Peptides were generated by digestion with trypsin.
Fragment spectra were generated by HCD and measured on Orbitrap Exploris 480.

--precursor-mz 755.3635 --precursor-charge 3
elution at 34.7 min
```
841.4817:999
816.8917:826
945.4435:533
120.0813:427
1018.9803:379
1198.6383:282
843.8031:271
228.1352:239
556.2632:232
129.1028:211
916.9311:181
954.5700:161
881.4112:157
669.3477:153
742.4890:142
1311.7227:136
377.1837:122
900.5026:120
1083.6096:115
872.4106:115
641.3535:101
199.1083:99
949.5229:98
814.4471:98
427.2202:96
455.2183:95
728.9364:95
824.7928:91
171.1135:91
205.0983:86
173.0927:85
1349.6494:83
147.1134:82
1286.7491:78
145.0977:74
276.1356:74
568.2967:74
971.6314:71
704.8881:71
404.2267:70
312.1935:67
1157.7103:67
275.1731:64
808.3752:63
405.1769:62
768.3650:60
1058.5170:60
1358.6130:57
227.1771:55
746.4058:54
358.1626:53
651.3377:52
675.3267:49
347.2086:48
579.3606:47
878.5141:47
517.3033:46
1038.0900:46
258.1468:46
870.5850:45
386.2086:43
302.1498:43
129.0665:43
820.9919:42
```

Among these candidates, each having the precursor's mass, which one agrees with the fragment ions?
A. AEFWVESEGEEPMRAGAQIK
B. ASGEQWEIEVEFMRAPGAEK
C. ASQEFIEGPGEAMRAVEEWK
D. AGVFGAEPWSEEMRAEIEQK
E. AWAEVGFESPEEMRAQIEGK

Option D, AGVFGAEPWSEEMRAEIEQK. How many b and y ions match? 1 for A, 1 for B, 1 for C, 13 for D and 1 for E.

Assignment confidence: 0.99
Ions assigned:
120.0813	immonium F
129.0665	b2
129.1028	y1-H2O
147.1134	y1
228.1352	b3
258.1468	y2-NH3
275.1731	y2
276.1356	int FGA
386.2086	y3-H2O
405.1769	int FGAE
517.3033	y4
675.3267	y11^2
768.3650	y12^2
808.3752	y13-NH3^2
816.8917	y13^2
872.4106	y14-H2O^2
881.4112	y14^2
916.9311	y15^2
945.4435	y16^2
1018.9803	y17^2
1349.6494	y11
Probably mixed in: TPIDEIPVEIVER (2+), giving b2 199.1083, b3 312.1935, b4 427.2202, b5 556.2632, b6 669.3477, y7 841.4817, y8 954.5700, y9 1083.6096, y10 1198.6383, y11 1311.7227